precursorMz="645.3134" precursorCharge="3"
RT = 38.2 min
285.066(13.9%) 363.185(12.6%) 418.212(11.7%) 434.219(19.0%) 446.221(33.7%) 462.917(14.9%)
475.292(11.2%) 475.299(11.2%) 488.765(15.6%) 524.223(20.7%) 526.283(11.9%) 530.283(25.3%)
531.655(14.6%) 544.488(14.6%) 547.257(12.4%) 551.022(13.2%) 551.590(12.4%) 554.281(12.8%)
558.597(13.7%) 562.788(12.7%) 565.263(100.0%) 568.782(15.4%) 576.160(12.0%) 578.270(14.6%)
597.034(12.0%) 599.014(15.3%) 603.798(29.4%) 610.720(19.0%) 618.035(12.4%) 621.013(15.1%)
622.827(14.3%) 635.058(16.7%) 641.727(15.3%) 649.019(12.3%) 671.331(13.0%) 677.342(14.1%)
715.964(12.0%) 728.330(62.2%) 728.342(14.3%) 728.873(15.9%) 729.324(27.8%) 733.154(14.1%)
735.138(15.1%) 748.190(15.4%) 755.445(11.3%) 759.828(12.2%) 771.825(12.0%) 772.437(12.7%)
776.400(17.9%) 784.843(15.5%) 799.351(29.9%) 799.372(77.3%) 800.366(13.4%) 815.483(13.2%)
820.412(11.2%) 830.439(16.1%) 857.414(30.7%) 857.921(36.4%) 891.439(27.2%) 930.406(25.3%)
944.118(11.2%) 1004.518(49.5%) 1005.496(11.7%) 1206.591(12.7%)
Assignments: y3 +SKE 363.185; y4 +A 434.219; y5 +M 565.263; y6 +Y 728.330; y7 +A 799.372; y8 +M 930.406; y15++ 857.414; b5 578.270; b6 +V 677.342; b7 +V 776.400; b8 +D 891.439; b8++ 446.221; b9 +L 1004.518; b11 +MA 1206.591; b11++ 603.798; y5-H2O 547.257; int MASK 418.212; y15++ isotope 857.921
Candidates:
1) GYSNRVVDLMAYMASKE: 99%
Molecular formula: C83H132N22O27S2 | Monoisotopic mass: 1932.9074 Da | Cleavages seen: 11 of 16 | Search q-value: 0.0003

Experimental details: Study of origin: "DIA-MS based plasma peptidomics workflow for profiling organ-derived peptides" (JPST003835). The sample originates from Mus musculus. Conditions of this sample: material: muscle; extract: endogenous peptide extract. The analysis was done without digesting the sample with a protease. MS used: timsTOF HT.